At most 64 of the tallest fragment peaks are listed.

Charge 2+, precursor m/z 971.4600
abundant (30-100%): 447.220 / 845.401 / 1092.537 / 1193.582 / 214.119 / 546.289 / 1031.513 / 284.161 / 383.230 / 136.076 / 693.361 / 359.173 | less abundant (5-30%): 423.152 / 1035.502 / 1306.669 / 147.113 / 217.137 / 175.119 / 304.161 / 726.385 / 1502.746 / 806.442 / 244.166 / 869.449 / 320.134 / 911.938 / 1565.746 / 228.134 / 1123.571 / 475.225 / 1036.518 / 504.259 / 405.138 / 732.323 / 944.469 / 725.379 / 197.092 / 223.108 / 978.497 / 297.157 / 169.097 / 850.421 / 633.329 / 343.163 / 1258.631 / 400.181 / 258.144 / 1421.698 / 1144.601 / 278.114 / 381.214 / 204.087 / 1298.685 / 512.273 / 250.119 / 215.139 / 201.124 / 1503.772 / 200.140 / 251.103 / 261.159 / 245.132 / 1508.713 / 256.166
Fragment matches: y1 at 147.11, y4 at 447.22, y5 at 546.29, y6 at 693.36, y7 at 806.44, y9 at 978.50, y10 at 1035.50, y11 at 1092.54, y12 at 1193.58, y13 at 1306.67, y14 at 1421.70, y15 at 1508.71, y16 at 1565.75, b2 at 214.12, y2-18 at 258.14, b2-17 at 197.09, b3-18 at 359.17, b7-17 at 732.32, LT internal at 215.14, NY-28 internal at 250.12, LF internal at 261.16, NY internal at 278.11, GGDL internal at 343.16, VGNE internal at 400.18, YGSD internal at 423.15, immonium Y at 136.08
Candidate: VNYGSDLTGGGDLFVGNEK (very high)
Chemical formula: C84H128N22O31; Calculated mass: 1940.9116 Da; Precursor mass error: -3.2 ppm; Explained intensity: 52%; Bond coverage: 14 of 18; Species: Homo sapiens; Order taken from the database: V1-N2, G11-D12, G16-E18

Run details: The analysed material came from Homo sapiens. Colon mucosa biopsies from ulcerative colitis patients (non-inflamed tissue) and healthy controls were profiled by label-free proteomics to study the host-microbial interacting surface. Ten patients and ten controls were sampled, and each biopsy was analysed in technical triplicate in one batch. Fragmentation was carried out by HCD.